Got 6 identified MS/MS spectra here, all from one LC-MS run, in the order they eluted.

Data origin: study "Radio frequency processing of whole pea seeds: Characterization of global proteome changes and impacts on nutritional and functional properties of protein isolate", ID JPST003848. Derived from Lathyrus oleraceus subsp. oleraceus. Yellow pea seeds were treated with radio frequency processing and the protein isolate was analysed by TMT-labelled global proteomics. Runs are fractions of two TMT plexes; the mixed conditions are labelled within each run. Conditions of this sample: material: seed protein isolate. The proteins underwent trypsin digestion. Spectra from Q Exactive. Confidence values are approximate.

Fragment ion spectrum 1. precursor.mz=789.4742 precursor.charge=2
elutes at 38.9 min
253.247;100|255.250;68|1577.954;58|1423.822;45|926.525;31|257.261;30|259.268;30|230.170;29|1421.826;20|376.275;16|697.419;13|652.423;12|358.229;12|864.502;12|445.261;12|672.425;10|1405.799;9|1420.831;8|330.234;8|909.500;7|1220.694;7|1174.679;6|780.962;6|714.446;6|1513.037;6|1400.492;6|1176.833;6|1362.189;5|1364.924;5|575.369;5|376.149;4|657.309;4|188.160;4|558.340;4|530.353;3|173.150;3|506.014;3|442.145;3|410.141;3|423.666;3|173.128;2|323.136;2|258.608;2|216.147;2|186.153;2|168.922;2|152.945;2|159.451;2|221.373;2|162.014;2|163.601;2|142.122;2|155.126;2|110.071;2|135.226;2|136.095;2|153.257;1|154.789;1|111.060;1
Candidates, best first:
1) (tmt)-QSLRPDYIK(tmt) (prob. 0.99)
Elemental formula: C66[13C]8H122N16[15N]2O19; Calculated mass: 1576.9343 Da; Bond coverage: 6 of 8
Ions assigned: 376.28 (y1); 652.42 (y3); 864.50 (y5); 358.23 (b1); 445.26 (b2); 558.34 (b3); 714.45 (b4); 926.53 (b6); 697.42 (b4-NH3); 909.50 (b6-NH3); 330.23 (a1); 530.35 (a3); 780.96 (precursor-NH3^2+); 376.15 (int(PDY)); 230.17 (tag ion)

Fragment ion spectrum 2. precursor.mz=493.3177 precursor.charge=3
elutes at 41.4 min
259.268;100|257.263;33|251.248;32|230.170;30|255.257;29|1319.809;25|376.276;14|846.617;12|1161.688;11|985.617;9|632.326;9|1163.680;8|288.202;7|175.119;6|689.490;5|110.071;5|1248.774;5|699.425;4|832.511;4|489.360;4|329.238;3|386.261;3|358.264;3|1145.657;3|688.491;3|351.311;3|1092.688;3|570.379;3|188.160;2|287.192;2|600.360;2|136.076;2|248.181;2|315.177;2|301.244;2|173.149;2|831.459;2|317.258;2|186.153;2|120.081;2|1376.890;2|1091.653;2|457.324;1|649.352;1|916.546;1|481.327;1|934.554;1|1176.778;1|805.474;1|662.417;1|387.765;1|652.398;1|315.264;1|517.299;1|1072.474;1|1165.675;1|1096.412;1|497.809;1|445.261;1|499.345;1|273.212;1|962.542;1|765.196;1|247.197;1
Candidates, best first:
1) (tmt)-GVMDK(tmt)IK(tmt) (prob. 0.90)
Elemental formula: C58[13C]12H123N12[15N]3O16S; Calculated mass: 1476.9307 Da; Bond coverage: 6 of 6
Ions assigned: 376.28 (y1); 489.36 (y2); 846.62 (y3); 481.33 (y4^2+); 1092.69 (y5); 287.19 (b1); 386.26 (b2); 517.30 (b3); 632.33 (b4); 358.26 (a2); 230.17 (tag ion)

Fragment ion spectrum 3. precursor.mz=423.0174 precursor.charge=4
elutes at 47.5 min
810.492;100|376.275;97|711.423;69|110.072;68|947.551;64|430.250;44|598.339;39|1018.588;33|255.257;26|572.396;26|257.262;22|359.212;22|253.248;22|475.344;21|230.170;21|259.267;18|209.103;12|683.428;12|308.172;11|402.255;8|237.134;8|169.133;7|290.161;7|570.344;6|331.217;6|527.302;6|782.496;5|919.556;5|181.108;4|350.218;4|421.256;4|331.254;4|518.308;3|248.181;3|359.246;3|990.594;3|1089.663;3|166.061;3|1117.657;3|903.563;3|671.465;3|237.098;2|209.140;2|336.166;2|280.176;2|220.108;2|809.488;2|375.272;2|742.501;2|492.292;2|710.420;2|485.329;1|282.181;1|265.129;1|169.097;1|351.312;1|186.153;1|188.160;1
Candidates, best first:
1) (tmt)-EAPAIVHAVPVK(tmt) (prob. 0.99)
Elemental formula: C73[13C]8H135N17[15N]2O19; Calculated mass: 1688.0391 Da; Bond coverage: 11 of 11
Ions assigned: 376.28 (y1); 475.34 (y2); 572.40 (y3); 671.47 (y4); 742.50 (y5); 359.21 (b1); 430.25 (b2); 527.30 (b3); 598.34 (b4); 711.42 (b5); 810.49 (b6); 947.55 (b7); 1018.59 (b8); 1117.66 (b9); 359.25 (y1-NH3); 331.22 (a1); 402.26 (a2); 570.34 (a4); 683.43 (a5); 782.50 (a6); 919.56 (a7); 990.59 (a8); 1089.66 (a9); 169.10 (int(AP)); 181.11 (int(HA-CO)); 209.10 (int(HA)); 209.14 (int(VH-CO)); 237.13 (int(VH)); 282.18 (int(PAI)); 308.17 (int(VHA)); 350.22 (int(IVH)); 421.26 (int(AIVH)); 518.31 (int(PAIVH)); 110.07 (immonium H); 230.17 (tag ion)

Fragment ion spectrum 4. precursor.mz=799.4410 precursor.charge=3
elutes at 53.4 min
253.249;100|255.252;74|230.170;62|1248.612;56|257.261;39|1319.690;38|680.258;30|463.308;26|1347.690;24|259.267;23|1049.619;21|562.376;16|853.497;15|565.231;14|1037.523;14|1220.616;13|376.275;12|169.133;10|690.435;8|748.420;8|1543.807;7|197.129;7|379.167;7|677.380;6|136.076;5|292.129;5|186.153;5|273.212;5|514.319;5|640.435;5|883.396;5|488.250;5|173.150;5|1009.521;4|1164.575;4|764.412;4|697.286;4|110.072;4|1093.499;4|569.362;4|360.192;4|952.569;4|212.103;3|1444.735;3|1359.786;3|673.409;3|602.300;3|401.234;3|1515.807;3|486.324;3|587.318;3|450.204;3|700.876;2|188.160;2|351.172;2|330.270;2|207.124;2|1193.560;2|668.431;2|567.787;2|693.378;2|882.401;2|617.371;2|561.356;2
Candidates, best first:
1) [+229.1629]-C[+45.9877]ADDK[+229.1629]PNVPVYQVSK[+229.1629] (prob. 0.90)
Ions assigned: 376.28 (y1); 463.31 (y2); 562.38 (y3); 690.44 (y4); 853.50 (y5); 952.57 (y6); 1049.62 (y7); 1359.79 (y10); 379.17 (b1); 450.20 (b2); 565.23 (b3); 680.26 (b4); 1037.52 (b5); 567.79 (b6^2+); 1248.61 (b7); 1347.69 (b8); 1444.74 (b9); 1543.81 (b10); 673.41 (y4-NH3); 351.17 (a1); 1009.52 (a5); 1220.62 (a7); 1319.69 (a8); 1515.81 (a10); 360.19 (int(PVY)); 488.25 (int(PVYQ)); 569.36 (int(K[+229.1629]PN)); 587.32 (int(PVYQV)); 668.43 (int(K[+229.1629]PNV)); 136.08 (immonium Y); 230.17 (tag ion)

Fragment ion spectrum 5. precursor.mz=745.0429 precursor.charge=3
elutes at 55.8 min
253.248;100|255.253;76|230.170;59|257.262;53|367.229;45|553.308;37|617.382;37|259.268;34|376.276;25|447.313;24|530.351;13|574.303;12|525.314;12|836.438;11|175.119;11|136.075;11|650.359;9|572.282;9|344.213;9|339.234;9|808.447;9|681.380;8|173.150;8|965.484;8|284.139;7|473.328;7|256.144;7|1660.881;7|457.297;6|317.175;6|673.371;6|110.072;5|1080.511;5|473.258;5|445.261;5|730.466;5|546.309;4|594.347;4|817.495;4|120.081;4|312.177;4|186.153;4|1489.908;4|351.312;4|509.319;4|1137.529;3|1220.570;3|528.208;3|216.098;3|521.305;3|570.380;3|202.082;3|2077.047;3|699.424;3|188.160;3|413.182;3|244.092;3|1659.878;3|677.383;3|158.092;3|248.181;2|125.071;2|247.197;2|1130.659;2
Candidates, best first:
1) (tmt)-HWPWEDGTNSLSM(ox)AK(tmt) (prob. 0.99)
Elemental formula: C94[13C]8H151N23[15N]2O29S; Calculated mass: 2232.1039 Da; Bond coverage: 11 of 14
Ions assigned: 376.28 (y1); 447.31 (y2); 594.35 (y3); 681.38 (y4); 367.23 (b1); 553.31 (b2); 650.36 (b3); 836.44 (b4); 965.48 (b5); 1080.51 (b6); 1137.53 (b7); 530.35 (y3-CH4SO); 617.38 (y4-CH4SO); 730.47 (y5-CH4SO); 817.50 (y6-CH4SO); 1220.57 (b8-H2O); 339.23 (a1); 525.31 (a2); 808.45 (a4); 413.18 (int(PWE)); 528.21 (int(PWED)); 110.07 (immonium H); 230.17 (tag ion)
Probably mixed in: (tmt)-TNEVYFFK(tmt)GDYYAR, 3+, precursor 744.39. Ions: 175.12 (y1); 445.26 (b2); 572.28 (y4); 574.30 (b3); 673.37 (b4); 1659.88 (b10)

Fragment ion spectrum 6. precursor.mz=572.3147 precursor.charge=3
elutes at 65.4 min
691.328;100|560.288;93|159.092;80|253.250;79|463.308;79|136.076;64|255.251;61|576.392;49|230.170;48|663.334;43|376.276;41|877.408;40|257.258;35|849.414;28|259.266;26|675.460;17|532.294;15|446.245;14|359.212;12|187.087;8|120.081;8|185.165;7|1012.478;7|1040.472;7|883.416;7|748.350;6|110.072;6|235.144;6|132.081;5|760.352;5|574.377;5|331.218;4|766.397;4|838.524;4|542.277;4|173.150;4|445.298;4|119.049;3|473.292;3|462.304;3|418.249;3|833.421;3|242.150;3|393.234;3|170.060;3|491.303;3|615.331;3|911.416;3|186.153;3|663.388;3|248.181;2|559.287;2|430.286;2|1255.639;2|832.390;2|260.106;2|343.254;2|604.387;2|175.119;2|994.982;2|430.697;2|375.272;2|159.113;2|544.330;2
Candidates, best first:
1) (tmt)-ESNMWYVLSK(tmt) (prob. 0.99)
Elemental formula: C73[13C]8H125N15[15N]2O21S; Calculated mass: 1713.9166 Da; Bond coverage: 9 of 9
Ions assigned: 376.28 (y1); 463.31 (y2); 576.39 (y3); 675.46 (y4); 838.52 (y5); 359.21 (b1); 446.25 (b2); 560.29 (b3); 691.33 (b4); 877.41 (b5); 1040.47 (b6); 445.30 (y2-H2O); 542.28 (b3-H2O); 331.22 (a1); 418.25 (a2); 532.29 (a3); 663.33 (a4); 849.41 (a5); 1012.48 (a6); 136.08 (immonium Y); 159.09 (immonium W); 230.17 (tag ion)